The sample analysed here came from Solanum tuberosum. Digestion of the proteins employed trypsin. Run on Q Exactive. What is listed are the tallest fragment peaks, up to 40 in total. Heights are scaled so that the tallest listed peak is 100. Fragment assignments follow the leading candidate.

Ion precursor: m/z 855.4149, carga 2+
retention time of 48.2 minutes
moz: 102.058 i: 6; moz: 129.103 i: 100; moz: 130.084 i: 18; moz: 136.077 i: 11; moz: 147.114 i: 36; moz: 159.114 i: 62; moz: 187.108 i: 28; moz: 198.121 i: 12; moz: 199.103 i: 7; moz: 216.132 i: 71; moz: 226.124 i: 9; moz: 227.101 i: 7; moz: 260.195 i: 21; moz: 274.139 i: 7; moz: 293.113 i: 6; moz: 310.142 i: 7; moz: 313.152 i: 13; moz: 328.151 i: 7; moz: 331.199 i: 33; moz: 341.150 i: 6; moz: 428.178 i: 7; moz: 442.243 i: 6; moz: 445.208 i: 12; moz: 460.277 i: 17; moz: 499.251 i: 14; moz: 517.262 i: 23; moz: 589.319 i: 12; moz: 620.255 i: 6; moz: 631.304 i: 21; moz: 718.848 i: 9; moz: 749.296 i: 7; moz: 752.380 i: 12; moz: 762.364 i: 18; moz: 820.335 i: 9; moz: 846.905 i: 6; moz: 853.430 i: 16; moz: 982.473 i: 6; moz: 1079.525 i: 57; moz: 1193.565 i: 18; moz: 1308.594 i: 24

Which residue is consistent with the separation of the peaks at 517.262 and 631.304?
Gap of 114.042 observed, consistent with residue mass 114.043 for asparagine (N).

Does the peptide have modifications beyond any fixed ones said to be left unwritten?
No, there is none to report.

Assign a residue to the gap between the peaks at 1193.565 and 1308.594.
Taking the difference yields 115.029, in agreement with aspartate (D), residue mass 115.027.

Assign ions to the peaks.
y1 +K at 147.114, y2 +L at 260.195, y4 +EA at 460.277, y5 +E at 589.319, y6 +Y at 752.380, y7 +T at 853.430, y8 +E at 982.473, y9 +P at 1079.525, y10 +N at 1193.565, y11 +D at 1308.594, y12^2+ +K at 718.848, y13^2+ +S at 762.364, b2 +SV at 187.108, b3 +S at 274.139, b5 +KD at 517.262, b6 +N at 631.304, y1-H2O at 129.103, y1-NH3 at 130.084, b5-H2O at 499.251, a2 at 159.114, parent-NH3^2+ at 846.905, SK internal at 216.132, PE internal at 227.101, YE internal at 293.113, PET-H2O internal at 310.142, PET internal at 328.151, PETYE internal at 620.255, PETYEE internal at 749.296, imm Y at 136.077

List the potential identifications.
  SVSKDNPETYEEALK	confident